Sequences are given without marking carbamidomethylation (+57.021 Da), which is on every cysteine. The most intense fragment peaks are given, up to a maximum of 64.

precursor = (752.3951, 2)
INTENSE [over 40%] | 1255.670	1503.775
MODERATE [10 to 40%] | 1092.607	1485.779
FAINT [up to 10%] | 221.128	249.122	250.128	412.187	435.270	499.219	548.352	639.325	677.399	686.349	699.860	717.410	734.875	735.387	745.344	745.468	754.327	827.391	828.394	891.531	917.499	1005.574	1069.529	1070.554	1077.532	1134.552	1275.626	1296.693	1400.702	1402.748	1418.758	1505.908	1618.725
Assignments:
435.270: y3
548.352: y4
677.399: y5
891.531: y6
1005.574: y7
1092.607: y8
1255.670: y9
1402.748: y10
249.122: b2
412.187: b3
499.219: b4
827.391: b6
1069.529: b8
221.128: a2
Best match: TFYSNK[hydroxyisobutyryl]EIFLR - strong, 90%
Molecular formula: C71H106N16O20 | Termini: one end was not made by the enzyme | Residues whose order the peaks leave open: F9-R11

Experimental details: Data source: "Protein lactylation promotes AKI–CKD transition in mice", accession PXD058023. Sample source (organism): Mus musculus. Recorded for this sample: material: kidney. Protease: trypsin. Spectra from timsTOF Pro. Charge deconvolution was applied to those fragments whose charge was readable.